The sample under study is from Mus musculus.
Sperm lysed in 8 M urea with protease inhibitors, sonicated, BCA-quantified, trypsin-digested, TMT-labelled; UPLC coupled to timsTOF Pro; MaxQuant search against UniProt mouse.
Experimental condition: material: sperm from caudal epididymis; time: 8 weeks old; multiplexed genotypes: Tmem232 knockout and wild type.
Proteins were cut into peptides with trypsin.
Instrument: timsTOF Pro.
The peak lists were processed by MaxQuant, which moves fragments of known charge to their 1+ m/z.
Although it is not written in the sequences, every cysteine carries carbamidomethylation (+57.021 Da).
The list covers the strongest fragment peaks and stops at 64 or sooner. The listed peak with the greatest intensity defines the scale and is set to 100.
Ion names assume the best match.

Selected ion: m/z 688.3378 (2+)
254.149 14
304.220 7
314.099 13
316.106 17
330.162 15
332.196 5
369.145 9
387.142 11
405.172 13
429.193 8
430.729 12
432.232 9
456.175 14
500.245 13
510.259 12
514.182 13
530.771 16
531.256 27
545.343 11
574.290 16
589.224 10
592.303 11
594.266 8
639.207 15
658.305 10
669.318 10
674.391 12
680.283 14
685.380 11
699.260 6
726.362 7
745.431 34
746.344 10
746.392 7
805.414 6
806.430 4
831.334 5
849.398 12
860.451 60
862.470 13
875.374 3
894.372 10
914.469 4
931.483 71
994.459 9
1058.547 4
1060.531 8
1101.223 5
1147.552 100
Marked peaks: y10 = 1147.552; y8 = 931.483; y7 = 860.451; y6 = 745.431; y10 2+ = 574.290; y9 2+ = 530.771; y5 = 674.391; y7 2+ = 430.729; y4 = 545.343; y9 = 1060.531; b8 = 831.334; y8-NH3 = 914.469
Proposed peptide: DISEADAELEKR
Conf.: secure, 99%
Explained intensity: 48% | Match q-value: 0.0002 | Residues the ladder does not order: D1-I2, L9-R12